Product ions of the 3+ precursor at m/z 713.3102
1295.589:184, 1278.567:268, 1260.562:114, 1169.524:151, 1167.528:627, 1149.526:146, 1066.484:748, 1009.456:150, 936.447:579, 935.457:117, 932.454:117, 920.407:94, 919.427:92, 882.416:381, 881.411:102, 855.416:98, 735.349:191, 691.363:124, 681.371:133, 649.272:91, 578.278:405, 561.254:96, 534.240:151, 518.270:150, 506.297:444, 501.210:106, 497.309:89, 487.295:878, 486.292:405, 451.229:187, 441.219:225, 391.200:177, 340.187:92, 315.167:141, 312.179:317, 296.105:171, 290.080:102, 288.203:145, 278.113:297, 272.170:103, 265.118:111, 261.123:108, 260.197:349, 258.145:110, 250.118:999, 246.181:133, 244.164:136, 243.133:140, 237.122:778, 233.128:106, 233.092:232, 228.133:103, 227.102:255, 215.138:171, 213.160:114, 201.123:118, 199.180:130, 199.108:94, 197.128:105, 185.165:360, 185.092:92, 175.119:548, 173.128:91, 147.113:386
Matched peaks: 175.119 (y1 +R), 312.179 (y2 +H), 441.219 (y3 +E), 578.278 (y4 +H), 691.363 (y5 +I), 1009.456 (y8 +GTC[+57.0215]), 1066.484 (y9 +G), 1167.528 (y10 +T), 1295.589 (y11 +Q), 278.113 (b2 +NY), 391.200 (b3 +I), 561.254 (y4-NH3), 1149.526 (y10-H2O), 1278.567 (y11-NH3), 250.118 (a2)
Suggested sequence: NYIEC[+57.0215]YQTGGTC[+57.0215]IHEHR 0.99
Modified residues: carbamidomethylation on C5 and carbamidomethylation on C12
Molecular formula: C89H132N28O30S2
Mass error: -0.8 ppm
Backbone bonds with an ion: 11 of 16
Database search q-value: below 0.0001
Protein match: Translation initiation factor eIF2B subunit gamma (A0A3Q0KV47)
Protein positions: 256-272
Protein's organism: Schistosoma mansoni
Measured neutral mass: 2136.909 Da
Stretches of unproven order: N1-Y2, E4-Y6, G10-C12

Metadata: This one is from Schistosoma mansoni. Recorded for this sample: material: male head; time: adult, 45 days after mouse infection; sex: male. Enzyme used for proteolysis: trypsin.